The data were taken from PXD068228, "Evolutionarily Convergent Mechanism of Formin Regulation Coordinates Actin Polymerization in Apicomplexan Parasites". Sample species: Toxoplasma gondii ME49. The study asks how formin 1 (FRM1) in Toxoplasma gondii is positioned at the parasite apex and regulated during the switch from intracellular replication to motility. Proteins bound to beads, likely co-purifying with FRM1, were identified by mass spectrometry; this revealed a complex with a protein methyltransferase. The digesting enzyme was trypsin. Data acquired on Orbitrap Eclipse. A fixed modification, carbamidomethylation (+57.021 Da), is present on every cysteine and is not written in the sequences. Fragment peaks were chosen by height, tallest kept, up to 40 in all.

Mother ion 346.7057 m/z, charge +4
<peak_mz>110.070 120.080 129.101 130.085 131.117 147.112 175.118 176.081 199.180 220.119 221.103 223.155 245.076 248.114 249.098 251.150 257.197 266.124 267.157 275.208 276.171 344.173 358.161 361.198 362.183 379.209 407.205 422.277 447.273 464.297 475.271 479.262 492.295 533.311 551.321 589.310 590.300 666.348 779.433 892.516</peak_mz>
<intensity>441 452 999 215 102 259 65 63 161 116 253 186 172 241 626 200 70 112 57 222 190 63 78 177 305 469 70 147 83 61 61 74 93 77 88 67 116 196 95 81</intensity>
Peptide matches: {"ILQHLIDEFKK": 0.99}
Calculated mass: 1382.7922 Da
Precursor mass error: +1.1 ppm
Share of listed intensity explained: 58%
Protein: Heat shock protein (TGME49_251780, A0A125YYP6)
Assignments: 129.101 (y1-H2O), 379.209 (internal LQH), 120.080 (imm(F)), 110.070 (imm(H)), 147.112 (y1), 275.208 (y2), 130.085 (y1-NH3), 666.348 (y5), 199.180 (a2), 422.277 (y3), 779.433 (y6), 492.295 (b4), 551.321 (y4), 892.516 (y7), 358.161 (internal IDE), 533.311 (y4-H2O), 479.262 (internal HLID), 257.197 (y2-H2O), 464.297 (a4), 475.271 (b4-NH3), 267.157 (y4-H2O++)